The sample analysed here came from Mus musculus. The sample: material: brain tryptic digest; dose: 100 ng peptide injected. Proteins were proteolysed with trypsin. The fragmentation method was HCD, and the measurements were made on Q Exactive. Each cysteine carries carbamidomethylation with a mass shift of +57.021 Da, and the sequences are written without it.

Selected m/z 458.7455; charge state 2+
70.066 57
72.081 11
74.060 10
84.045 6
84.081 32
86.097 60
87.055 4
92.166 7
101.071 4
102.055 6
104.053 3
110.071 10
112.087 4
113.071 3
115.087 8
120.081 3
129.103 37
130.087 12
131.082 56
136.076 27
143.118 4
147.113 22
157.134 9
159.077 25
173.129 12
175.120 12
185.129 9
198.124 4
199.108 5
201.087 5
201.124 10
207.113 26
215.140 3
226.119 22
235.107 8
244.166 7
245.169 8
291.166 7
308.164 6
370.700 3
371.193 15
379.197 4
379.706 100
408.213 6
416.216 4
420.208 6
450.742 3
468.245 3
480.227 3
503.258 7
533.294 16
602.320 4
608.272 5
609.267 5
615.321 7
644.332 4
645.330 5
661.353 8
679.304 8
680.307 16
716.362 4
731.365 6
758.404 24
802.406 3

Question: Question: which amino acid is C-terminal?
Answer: Lysine (K).

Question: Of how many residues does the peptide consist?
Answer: It contains 9 residues.

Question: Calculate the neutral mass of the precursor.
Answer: Applying (m/z − 1.00728) × 2 yields 915.476 Da.

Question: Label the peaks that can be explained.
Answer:
m/z 379.71: y7++
m/z 86.10: imm(L/I)
m/z 70.07: imm(P)
m/z 131.08: a2
m/z 129.10: y1-H2O
m/z 84.08: imm(K-NH3)
m/z 159.08: b2
m/z 758.40: y7
m/z 226.12: int(PQ)
m/z 147.11: y1
m/z 533.29: y5
m/z 371.19: y7-NH3++
m/z 130.09: y1-NH3
m/z 661.35: y6
m/z 291.17: y3
m/z 420.21: y4
m/z 84.05: imm(E-H2O)
m/z 102.06: imm(E)
m/z 101.07: imm(Q)
m/z 198.12: int(PQ-CO)
m/z 644.33: y6-NH3
m/z 370.70: y7-H2O++
m/z 468.25: int(PQIE)

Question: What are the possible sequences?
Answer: SAPQIEGSK
Confidence in the match: 0.99

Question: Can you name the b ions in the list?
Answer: b2.